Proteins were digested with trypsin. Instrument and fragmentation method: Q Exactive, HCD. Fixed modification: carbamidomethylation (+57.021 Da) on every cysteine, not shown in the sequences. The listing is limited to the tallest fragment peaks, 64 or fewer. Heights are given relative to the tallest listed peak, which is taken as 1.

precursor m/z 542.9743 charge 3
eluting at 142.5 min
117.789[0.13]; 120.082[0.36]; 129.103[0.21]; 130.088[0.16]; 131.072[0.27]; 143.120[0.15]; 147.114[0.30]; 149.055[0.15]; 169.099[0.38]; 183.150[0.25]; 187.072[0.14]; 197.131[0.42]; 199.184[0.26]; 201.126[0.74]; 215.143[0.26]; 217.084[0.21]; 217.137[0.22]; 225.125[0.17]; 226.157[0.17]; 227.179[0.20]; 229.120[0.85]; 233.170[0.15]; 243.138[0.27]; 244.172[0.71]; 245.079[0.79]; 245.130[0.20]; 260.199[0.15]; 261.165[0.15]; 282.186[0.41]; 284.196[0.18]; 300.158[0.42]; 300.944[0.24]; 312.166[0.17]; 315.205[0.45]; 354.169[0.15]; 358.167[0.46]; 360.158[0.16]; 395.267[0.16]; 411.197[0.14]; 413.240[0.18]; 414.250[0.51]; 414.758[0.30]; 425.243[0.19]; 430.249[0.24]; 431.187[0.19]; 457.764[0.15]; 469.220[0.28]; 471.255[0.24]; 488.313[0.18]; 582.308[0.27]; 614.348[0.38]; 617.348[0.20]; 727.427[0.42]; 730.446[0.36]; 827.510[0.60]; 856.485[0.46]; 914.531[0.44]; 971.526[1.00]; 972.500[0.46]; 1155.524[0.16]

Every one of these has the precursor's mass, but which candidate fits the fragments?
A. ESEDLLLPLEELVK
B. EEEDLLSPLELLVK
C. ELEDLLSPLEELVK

C

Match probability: 99%
Assigned peaks:
y(1)-H2O	129.10
y(1)-NH3	130.09
y(1)	147.11
a(2)	215.14
b(2)-H2O	225.13
b(2)	243.14
b(3)-H2O	354.17
y(7) 2+	414.25
y(8) 2+	457.76
y(4)	488.31
y(5)	617.35
y(6)	730.45
y(7)	827.51
y(8)	914.53